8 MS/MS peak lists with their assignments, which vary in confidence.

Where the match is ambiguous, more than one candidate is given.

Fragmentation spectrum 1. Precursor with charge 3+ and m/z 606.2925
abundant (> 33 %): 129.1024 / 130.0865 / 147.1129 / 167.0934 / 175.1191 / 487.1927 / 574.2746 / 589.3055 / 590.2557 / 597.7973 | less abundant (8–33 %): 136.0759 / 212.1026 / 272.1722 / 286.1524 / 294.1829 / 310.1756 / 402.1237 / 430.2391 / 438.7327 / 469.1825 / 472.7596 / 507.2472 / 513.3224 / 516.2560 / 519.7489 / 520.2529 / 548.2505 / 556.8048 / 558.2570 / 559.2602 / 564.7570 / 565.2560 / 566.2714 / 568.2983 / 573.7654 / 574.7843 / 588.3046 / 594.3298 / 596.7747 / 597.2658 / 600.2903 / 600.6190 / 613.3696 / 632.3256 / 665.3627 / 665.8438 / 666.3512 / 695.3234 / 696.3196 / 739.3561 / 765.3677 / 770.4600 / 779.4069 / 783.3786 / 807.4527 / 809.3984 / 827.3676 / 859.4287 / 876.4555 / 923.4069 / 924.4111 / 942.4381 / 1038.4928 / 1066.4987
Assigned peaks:
m/z 147.1129: y_1
m/z 294.1829: y_2
m/z 594.3298: y_5
m/z 665.3627: y_6
m/z 779.4069: y_7
m/z 876.4555: y_8
m/z 438.7327: y_8++
m/z 665.8438: y_12++
m/z 487.1927: b_3
m/z 827.3676: b_6
m/z 129.1024: y_1-H2O
m/z 130.0865: y_1-NH3
m/z 859.4287: y_8-NH3
m/z 469.1825: b_3-H2O
m/z 923.4069: b_7-H2O
m/z 600.2903: parent-H2O+++
m/z 600.6190: parent-NH3+++
m/z 136.0759: immonium Y
m/z 666.3512: y_12++ isotope
m/z 924.4111: b_7-H2O isotope
Sequence: [+57.0215]-EYHPDKNPNAGDKFK
Confidence: very low
Other candidates: EYH[+57.0215]PDKNPNAGDKFK, very low; E[+57.0215]YHPDKNPNAGDKFK, very low
Localization is not certain.
Observed mass: 1815.856 Da

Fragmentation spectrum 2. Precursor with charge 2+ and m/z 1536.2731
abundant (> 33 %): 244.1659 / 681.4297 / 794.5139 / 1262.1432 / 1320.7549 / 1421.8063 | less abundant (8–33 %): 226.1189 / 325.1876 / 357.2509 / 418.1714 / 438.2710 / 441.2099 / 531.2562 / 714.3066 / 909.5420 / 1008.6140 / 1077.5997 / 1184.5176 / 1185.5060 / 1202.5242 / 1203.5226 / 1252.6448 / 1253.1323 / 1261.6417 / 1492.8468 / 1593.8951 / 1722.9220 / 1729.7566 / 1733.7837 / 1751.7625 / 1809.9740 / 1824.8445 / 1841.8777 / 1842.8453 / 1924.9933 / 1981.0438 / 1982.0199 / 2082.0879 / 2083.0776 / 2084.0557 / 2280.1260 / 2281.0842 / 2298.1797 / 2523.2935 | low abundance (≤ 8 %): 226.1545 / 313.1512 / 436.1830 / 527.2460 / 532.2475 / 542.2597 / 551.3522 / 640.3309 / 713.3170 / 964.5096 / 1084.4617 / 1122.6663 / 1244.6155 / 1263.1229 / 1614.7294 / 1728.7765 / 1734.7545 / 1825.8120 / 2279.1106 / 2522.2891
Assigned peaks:
m/z 244.1659: y_2
m/z 357.2509: y_3
m/z 681.4297: y_6
m/z 794.5139: y_7
m/z 909.5420: y_8
m/z 1008.6140: y_9
m/z 1122.6663: y_10
m/z 1320.7549: y_12
m/z 1421.8063: y_13
m/z 1492.8468: y_14
m/z 1593.8951: y_15
m/z 1722.9220: y_16
m/z 1809.9740: y_17
m/z 1924.9933: y_18
m/z 1982.0199: y_19
m/z 2083.0776: y_20
m/z 2298.1797: y_22
m/z 2523.2935: y_24
m/z 1262.1432: y_24++
m/z 436.1830: b_4
m/z 1751.7625: b_17
m/z 226.1545: y_2-H2O
m/z 2280.1260: y_22-H2O
m/z 2281.0842: y_22-NH3
m/z 1253.1323: y_24-H2O++
m/z 418.1714: b_4-H2O
m/z 531.2562: b_5-H2O
m/z 532.2475: b_5-NH3
m/z 1733.7837: b_17-H2O
m/z 1734.7545: b_17-NH3
m/z 226.1189: int(PQ)
m/z 313.1512: int(PQS)
m/z 325.1876: int(PQV)
m/z 438.2710: int(LPQV)
m/z 441.2099: int(PQSQ)
m/z 527.2460: int(PTNVD)
m/z 542.2597: int(PQSQT)
m/z 640.3309: int(PTNVDL)
Sequence: FSNSIPQSQTGN[+0.9840]SETATPTNVDLPQVIPK
Confidence: high
Other candidates: n/a
Mods: deamidation on N12
Matched intensity: 74%
Source protein: 28S rRNA (cytosine(4447)-C(5))-methyltransferase (NOP2, P46087)
Observed mass: 3070.532 Da

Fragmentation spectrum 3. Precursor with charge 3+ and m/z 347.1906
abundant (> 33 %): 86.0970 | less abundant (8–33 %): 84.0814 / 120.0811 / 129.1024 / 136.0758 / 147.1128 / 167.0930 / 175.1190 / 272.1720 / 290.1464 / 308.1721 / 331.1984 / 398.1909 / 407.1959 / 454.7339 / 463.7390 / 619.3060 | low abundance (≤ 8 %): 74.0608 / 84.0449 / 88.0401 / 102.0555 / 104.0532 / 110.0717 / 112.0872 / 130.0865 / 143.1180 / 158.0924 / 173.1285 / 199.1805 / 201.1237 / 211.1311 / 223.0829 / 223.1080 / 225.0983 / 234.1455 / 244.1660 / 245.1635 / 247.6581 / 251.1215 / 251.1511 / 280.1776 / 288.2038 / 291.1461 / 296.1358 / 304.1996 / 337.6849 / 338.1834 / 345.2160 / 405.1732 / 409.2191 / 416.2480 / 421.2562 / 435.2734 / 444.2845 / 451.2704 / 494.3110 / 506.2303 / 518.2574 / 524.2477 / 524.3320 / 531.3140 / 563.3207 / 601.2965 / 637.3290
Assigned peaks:
m/z 175.1190: y_1
m/z 290.1464: y_2
m/z 405.1732: y_3
m/z 518.2574: y_4
m/z 619.3060: y_5
m/z 407.1959: y_6++
m/z 463.7390: y_7++
m/z 421.2562: b_3
m/z 211.1311: b_3++
m/z 158.0924: y_1-NH3
m/z 251.1215: y_4-NH3++
m/z 601.2965: y_5-H2O
m/z 398.1909: y_6-H2O++
m/z 454.7339: y_7-H2O++
m/z 199.1805: a_2
m/z 280.1776: int(IH[+57.0215]-CO)
m/z 296.1358: int(H[+57.0215]T)
m/z 308.1721: int(IH[+57.0215])
m/z 409.2191: int(IH[+57.0215]T)
m/z 524.2477: int(H[+57.0215]TLD)
m/z 74.0608: immonium T
m/z 86.0970: immonium L/I
m/z 88.0401: immonium D
m/z 110.0717: immonium H
m/z 112.0872: immonium R-NH3
Sequence: LIH[+57.0215]TLDDR
Confidence: fairly high
Other candidates: n/a
Mods: carbamidomethylation on H3
Matched intensity: 60%
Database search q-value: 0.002
Source protein: Serrate RNA effector molecule homolog (SRRT, Q9BXP5)
Observed mass: 1038.550 Da

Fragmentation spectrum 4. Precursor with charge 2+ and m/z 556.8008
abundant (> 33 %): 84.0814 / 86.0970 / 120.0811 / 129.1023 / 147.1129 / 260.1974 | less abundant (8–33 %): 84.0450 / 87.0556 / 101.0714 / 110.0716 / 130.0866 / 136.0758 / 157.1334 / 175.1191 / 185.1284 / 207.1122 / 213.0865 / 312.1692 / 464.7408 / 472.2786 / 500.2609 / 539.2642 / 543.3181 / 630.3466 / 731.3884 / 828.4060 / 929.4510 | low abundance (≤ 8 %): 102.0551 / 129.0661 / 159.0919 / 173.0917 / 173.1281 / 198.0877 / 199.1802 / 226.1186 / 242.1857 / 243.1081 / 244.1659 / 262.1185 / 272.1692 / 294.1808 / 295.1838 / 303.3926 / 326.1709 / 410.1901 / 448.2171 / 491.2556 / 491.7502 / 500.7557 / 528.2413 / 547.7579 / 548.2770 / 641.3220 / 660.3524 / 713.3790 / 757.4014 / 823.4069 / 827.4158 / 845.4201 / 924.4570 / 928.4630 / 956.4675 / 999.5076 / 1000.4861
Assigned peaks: no assignments
Sequence: none found
Observed mass: 1111.587 Da

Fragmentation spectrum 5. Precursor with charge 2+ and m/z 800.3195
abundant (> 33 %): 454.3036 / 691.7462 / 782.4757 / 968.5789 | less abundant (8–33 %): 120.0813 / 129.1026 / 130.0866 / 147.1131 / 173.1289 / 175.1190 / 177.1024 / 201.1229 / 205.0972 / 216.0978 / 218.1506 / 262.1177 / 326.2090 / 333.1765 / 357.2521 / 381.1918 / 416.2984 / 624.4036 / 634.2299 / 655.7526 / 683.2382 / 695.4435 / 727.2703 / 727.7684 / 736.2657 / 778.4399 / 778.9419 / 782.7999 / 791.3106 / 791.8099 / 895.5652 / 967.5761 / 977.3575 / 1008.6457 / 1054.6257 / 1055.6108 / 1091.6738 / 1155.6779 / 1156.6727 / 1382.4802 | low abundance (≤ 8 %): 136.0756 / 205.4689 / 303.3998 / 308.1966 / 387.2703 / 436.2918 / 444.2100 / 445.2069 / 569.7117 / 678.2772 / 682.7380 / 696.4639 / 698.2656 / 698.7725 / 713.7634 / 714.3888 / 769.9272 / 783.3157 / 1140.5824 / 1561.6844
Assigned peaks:
m/z 147.1131: y_1
m/z 218.1506: y_2
m/z 333.1765: y_3
m/z 977.3575: y_8
m/z 698.2656: y_12++
m/z 205.0972: b_2
m/z 262.1177: b_3
m/z 1382.4802: b_12
m/z 129.1026: y_1-H2O
m/z 130.0866: y_1-NH3
m/z 201.1229: y_2-NH3
m/z 444.2100: y_4-H2O
m/z 177.1024: a_2
m/z 791.3106: parent-H2O++
m/z 791.8099: parent-NH3++
m/z 120.0813: immonium F
m/z 698.7725: y_12++ isotope
Sequence: GFGFVDFNSEEDAK + a calcium ion in place of two protons (+37.947 Da) (site open)
Confidence: low
Other candidates: n/a
Observed mass: 1598.624 Da

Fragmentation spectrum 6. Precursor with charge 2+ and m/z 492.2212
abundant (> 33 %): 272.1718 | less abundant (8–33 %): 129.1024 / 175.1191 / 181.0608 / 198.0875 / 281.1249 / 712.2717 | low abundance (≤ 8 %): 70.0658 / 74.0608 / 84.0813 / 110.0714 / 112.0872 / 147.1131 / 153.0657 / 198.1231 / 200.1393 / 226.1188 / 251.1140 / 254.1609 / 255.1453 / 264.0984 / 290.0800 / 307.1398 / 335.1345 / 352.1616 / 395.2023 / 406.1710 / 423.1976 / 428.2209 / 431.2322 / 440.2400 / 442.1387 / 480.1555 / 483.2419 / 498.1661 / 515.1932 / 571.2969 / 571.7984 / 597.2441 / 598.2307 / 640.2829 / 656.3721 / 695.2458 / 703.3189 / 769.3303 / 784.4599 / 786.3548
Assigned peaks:
m/z 175.1191: y_1
m/z 272.1718: y_2
m/z 703.3189: y_6
m/z 281.1249: b_2
m/z 352.1616: b_3
m/z 597.2441: b_5
m/z 712.2717: b_6
m/z 254.1609: y_2-H2O
m/z 255.1453: y_2-NH3
m/z 695.2458: b_6-NH3
m/z 70.0658: immonium P
m/z 110.0714: immonium H
m/z 112.0872: immonium R-NH3
Sequence: HE[+14.0157]ANMDPR
Confidence: fairly high
Other candidates: n/a
Mods: methylation on E2
Matched intensity: 60%
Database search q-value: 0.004
Source protein: Armadillo repeat-containing X-linked protein 4 (ARMCX4, Q5H9R4)
Observed mass: 982.428 Da

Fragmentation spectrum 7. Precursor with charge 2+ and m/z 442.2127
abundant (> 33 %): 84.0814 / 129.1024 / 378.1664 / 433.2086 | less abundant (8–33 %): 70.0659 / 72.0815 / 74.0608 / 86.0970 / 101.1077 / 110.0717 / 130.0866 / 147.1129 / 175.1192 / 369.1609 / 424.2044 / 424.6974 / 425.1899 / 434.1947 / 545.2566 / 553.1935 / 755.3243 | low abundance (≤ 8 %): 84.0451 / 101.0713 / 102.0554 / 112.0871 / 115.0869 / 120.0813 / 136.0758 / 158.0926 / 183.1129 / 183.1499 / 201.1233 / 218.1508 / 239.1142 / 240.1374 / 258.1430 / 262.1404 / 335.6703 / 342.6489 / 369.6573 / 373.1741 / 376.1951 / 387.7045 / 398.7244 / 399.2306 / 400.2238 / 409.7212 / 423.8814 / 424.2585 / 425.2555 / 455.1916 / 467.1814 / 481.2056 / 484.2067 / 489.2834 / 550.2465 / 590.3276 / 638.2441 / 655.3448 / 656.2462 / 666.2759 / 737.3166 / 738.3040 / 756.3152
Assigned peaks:
m/z 147.1129: y_1
m/z 218.1508: y_2
m/z 484.2067: y_4
m/z 755.3243: y_7
m/z 378.1664: y_7++
m/z 400.2238: b_4
m/z 553.1935: b_5
m/z 666.2759: b_6
m/z 737.3166: b_7
m/z 369.1609: b_7++
m/z 129.1024: y_1-H2O
m/z 130.0866: y_1-NH3
m/z 201.1233: y_2-NH3
m/z 467.1814: y_4-NH3
m/z 638.2441: y_6-H2O
m/z 738.3040: y_7-NH3
m/z 369.6573: y_7-NH3++
m/z 101.1077: a_1
m/z 433.2086: parent-H2O++
m/z 72.0815: immonium V
m/z 84.0814: immonium K-NH3
m/z 86.0970: immonium L/I
Sequence: KVGDDIAK, carrying a calcium ion in place of two protons (+37.947 Da) at an undetermined site
Confidence: fairly high
Other candidates: n/a
Source protein: Large ribosomal subunit protein uL11 (RPL12, P30050)
Observed mass: 882.411 Da

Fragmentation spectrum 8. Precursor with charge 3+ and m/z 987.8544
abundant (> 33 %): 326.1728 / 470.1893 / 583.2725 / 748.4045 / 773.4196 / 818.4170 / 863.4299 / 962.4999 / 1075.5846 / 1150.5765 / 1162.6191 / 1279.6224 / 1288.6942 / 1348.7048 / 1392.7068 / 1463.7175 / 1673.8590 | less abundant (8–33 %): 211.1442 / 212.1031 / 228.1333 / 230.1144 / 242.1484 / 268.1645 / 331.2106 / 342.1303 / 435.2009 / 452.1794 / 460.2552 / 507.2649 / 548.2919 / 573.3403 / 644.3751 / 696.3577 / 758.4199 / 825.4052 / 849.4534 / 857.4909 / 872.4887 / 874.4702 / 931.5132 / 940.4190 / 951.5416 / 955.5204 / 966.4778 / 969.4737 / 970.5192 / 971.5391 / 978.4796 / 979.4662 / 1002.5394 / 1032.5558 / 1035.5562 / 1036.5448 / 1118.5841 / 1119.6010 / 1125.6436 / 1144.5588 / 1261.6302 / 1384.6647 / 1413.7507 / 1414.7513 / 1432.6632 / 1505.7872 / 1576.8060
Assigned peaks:
m/z 435.2009: y_3
m/z 548.2919: y_4
m/z 748.4045: y_6
m/z 863.4299: y_7
m/z 962.4999: y_8
m/z 1075.5846: y_9
m/z 1162.6191: y_10
m/z 1348.7048: y_11
m/z 1463.7175: y_12
m/z 1576.8060: y_13
m/z 1673.8590: y_14
m/z 211.1442: b_2
m/z 1125.6436: b_10
m/z 1288.6942: b_11
m/z 326.1728: int(PLD)
Sequence: IPTAKPE[+57.0215]LFAYPLDWSIVDSILMER
Confidence: very low
Other candidates: IPTAK[+57.0215]PELFAYPLDWSIVDSILMER, very low; [+57.0215]-IPTAKPELFAYPLDWSIVDSILMER, very low
Localization is not certain.
Observed mass: 2960.541 Da

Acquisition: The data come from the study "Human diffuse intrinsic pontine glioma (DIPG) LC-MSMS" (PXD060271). The sample was obtained from Homo sapiens. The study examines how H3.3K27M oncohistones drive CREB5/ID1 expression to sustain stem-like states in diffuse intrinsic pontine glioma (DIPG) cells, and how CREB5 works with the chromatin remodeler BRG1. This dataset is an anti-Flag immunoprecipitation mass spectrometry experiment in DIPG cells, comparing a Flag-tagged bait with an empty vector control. Whole cell lysates pulled down with anti-Flag affinity gel; eluates run on SDS-PAGE, Coomassie-stained, all bands excised and in-gel digested; LC-MS/MS on Q Exactive HF; proteins searched against human UniProt at 1% FDR. The protein sample was treated with trypsin for digestion. Precursors were fragmented using HCD; instrument: Q Exactive HF.